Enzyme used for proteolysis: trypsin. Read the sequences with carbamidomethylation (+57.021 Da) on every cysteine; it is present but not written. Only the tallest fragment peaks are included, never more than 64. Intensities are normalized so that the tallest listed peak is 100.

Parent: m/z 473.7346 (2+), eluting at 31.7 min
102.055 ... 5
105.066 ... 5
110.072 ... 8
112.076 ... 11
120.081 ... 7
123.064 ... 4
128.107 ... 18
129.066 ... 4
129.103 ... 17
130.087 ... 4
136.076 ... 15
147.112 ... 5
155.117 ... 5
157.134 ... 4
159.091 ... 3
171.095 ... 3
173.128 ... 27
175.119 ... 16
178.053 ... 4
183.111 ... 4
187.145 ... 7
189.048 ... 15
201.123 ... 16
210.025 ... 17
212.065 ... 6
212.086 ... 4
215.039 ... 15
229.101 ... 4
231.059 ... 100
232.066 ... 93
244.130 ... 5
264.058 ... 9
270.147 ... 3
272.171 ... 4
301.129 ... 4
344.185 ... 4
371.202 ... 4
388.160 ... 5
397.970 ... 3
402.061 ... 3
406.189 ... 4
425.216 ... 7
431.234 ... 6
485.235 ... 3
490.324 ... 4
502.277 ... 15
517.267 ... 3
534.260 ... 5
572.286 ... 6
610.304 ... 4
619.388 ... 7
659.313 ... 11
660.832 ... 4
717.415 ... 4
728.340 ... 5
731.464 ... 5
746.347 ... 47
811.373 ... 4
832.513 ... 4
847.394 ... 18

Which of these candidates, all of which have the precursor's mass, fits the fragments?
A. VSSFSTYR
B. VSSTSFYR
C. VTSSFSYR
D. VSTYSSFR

C

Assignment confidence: secure
Assignments: y6 at 746.35 | a2 at 173.13 | y7 at 847.39 | b2 at 201.12 | y1 at 175.12 | imm Y at 136.08 | y5 at 659.31 | y3 at 425.22 | imm F at 120.08 | y4 at 572.29 | y6-H2O at 728.34 | b2-H2O at 183.11 | b3-H2O at 270.15